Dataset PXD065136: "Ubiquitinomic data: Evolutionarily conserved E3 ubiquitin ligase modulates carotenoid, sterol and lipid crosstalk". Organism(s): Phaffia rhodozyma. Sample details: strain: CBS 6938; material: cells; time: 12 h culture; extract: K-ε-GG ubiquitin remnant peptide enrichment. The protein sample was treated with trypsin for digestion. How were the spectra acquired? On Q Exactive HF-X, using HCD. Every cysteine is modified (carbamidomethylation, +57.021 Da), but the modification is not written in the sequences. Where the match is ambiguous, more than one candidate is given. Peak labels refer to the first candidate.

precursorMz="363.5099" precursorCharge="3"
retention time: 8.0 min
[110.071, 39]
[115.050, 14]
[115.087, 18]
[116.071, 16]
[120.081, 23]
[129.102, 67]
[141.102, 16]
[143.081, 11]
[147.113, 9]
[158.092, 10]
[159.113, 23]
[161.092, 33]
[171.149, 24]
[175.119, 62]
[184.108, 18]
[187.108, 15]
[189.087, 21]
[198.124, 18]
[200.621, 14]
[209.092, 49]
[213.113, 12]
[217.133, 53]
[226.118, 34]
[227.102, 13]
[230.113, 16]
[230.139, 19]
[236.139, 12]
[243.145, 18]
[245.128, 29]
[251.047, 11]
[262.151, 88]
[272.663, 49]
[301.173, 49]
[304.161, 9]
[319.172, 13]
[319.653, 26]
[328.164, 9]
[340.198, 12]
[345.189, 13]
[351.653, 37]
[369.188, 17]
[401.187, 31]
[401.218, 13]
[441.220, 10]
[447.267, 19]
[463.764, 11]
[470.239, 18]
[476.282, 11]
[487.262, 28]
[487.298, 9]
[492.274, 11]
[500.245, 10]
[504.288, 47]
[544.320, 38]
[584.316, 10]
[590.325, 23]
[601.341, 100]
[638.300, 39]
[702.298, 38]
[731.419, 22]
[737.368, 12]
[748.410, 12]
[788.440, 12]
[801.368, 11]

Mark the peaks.
y1 +R 175.119
y2 +E 304.161
y3 +H 441.220
y6 +GGM(+15.99) 702.298
y6^2 351.653
y7 +V 801.368
y7^2 401.187
b2 +TS 189.087
y1-NH3 158.092
y6-CH4SO 638.300
y6-CH4SO^2 319.653
y7-CH4SO 737.368
y7-CH4SO^2 369.188
a2 161.092
H immonium 110.071

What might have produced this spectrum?
TSVVGGM(+15.99)HER
Posterior probability: 99%